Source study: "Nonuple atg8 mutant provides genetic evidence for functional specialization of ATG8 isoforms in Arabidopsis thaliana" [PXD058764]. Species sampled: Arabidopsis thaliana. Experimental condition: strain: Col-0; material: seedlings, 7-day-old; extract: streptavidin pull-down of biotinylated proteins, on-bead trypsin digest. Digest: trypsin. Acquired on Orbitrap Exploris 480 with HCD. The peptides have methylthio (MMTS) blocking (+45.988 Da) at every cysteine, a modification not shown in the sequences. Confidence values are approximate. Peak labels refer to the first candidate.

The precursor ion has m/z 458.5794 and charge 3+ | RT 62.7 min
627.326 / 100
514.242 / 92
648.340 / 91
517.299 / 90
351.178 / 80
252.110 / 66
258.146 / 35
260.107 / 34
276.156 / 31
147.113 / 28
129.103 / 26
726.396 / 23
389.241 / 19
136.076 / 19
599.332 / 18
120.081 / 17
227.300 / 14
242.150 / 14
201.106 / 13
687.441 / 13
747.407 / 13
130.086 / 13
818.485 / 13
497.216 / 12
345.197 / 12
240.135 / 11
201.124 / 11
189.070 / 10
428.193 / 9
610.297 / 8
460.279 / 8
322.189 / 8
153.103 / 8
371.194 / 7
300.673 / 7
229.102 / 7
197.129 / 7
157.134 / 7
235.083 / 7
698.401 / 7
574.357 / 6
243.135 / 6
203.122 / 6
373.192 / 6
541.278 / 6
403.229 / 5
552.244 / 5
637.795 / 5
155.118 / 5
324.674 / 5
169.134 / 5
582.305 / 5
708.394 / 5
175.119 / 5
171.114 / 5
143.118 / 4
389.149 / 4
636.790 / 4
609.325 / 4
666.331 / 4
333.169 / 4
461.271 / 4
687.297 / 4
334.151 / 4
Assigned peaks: 147.11: y1 | 276.16: y2 | 389.24: y3 | 460.28: y4 | 517.30: y5 | 648.34: y6 | 324.67: y6^2 | 747.41: y7 | 252.11: b2 | 351.18: b3 | 514.24: b4 | 627.33: b5 | 726.40: b6 | 129.10: y1-H2O | 130.09: y1-NH3 | 258.15: y2-H2O | 235.08: b2-NH3 | 333.17: b3-H2O | 334.15: b3-NH3 | 497.22: b4-NH3 | 610.30: b5-NH3 | 541.28: b10-NH3^2 | 599.33: a5 | 698.40: a6 | 189.07: internal MG | 242.15: internal GAI | 243.14: internal IE | 260.11: internal MGA | 371.19: internal GAIE | 373.19: internal MGAI | 136.08: imm. Y
Match: NHVYLVMGAIEK
Confidence: 99%
Monoisotopic mass: 1372.7173 Da | Explained intensity: 79% | Cleavages seen: 10 of 11 | Residues whose order the peaks leave open: N1-H2